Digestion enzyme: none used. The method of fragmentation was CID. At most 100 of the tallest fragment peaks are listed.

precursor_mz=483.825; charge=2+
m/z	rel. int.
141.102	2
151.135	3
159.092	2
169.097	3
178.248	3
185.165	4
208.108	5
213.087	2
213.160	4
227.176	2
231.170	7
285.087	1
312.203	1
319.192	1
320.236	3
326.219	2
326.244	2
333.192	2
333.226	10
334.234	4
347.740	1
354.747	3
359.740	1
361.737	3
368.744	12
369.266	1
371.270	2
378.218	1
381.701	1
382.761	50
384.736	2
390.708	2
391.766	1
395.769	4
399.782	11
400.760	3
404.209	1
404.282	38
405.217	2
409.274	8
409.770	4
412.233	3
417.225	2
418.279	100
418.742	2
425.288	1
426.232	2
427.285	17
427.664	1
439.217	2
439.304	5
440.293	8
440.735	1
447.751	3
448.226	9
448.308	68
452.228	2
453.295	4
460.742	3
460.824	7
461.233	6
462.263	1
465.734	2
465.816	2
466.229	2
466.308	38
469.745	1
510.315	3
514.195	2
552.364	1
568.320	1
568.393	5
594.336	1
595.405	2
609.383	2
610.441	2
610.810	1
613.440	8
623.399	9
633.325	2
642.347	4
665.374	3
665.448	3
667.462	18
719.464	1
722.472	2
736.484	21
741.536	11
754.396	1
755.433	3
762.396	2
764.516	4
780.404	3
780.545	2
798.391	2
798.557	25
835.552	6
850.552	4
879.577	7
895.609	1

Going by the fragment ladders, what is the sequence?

A neutral mass of 965.635 Da follows from the precursor at m/z 483.825 with charge 2+.

y series, C-terminal end first, starting from the mass of water plus a proton (19.018):
y2 231.170: +212.152 = a gap (could be L/I + V, in either order)
y? 613.440: +382.270 = residues left unassigned
y? 741.536: +128.096 = K
y? 798.557: +57.021 = G
y? 895.609: +97.052 = P
Subtracting the last y ion from MH+: 71.03 = A

Stepping through the b ions from the N-terminus, beginning from a proton (1.007):
b2 169.097: +168.090 = a gap (could be A + P, in either order)
b? 510.315: +341.218 = residues left unassigned
b? 623.399: +113.084 = L/I
b? 736.484: +113.085 = L/I
b? 835.552: +99.068 = V
The whole peptide (MH+ - H2O) lies 113.08 above the last b ion, matching L/I

From b 510.315, y 613.440 and the neutral mass: 156.11 = R

The match is APGKRILVL (calculated mass 965.639 Da). Note that the steps do not separate L from I.

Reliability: high
Fragment ions:
231.170,y2
613.440,y5
741.536,y6
371.270,y6^2+
798.557,y7
399.782,y7^2+
895.609,y8
448.308,y8^2+
169.097,b2
510.315,b5
623.399,b6
312.203,b6^2+
736.484,b7
368.744,b7^2+
835.552,b8
418.279,b8^2+
213.160,y2-H2O
326.244,y3-H2O
208.108,b3-H2O
719.464,b7-NH3
359.740,b7-H2O^2+
409.274,b8-H2O^2+
409.770,b8-NH3^2+
141.102,a2
595.405,a6
227.176,int IL
552.364,int PGKRI
665.448,int PGKRIL